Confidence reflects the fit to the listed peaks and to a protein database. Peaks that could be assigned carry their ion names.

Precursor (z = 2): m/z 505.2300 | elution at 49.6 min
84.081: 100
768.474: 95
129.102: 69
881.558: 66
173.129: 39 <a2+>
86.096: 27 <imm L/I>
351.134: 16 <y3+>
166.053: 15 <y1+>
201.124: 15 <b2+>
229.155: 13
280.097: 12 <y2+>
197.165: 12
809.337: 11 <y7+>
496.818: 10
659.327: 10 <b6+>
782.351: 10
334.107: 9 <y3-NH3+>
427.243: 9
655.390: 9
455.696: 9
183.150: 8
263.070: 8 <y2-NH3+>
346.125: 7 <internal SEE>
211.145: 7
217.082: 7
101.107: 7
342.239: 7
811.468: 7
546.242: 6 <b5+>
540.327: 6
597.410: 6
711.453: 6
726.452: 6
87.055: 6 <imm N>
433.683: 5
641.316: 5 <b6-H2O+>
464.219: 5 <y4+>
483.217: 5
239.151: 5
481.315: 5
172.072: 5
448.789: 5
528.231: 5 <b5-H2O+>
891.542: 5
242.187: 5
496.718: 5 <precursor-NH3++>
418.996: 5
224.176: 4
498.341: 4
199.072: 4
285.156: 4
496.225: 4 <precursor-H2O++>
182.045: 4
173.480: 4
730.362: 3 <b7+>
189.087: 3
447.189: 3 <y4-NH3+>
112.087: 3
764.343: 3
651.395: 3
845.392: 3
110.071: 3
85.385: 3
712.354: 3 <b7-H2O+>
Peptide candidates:
- SLSEEIANM[Oxidation] - secure
Modified residues: oxidation on M9
Matched intensity: 28%
Cleavages seen: 5 of 8
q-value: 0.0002
Source protein: Liprin-alpha-3 (PPFIA3, O75145)
Protein positions: 461-469
Species: Homo sapiens
Order taken from the database: S1-L2, S3-E5
Another precursor seems to contribute: KLGNVRPLL, charge 2, m/z 505.33; its peaks: 242.19 is b2+, 342.24 is y3+, 498.34 is y4+, 597.41 is y5+, 711.45 is y6+, 768.47 is y7+, 881.56 is y8+

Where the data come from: The material is from Homo sapiens. Experimental condition: run type: fraction series; strain: SK-N-MC expressing HLA-A*02:01; material: cells; health: Ewing sarcoma; treatment: interferon gamma; dose: 100 IU/mL; time: 24 h; extract: HLA class I peptides (bb7.2 immunoprecipitation); fraction: 1. No digest: the peptides were measured without adding a protease. The mass spectrometer used was Orbitrap Fusion, with HCD as the fragmentation method.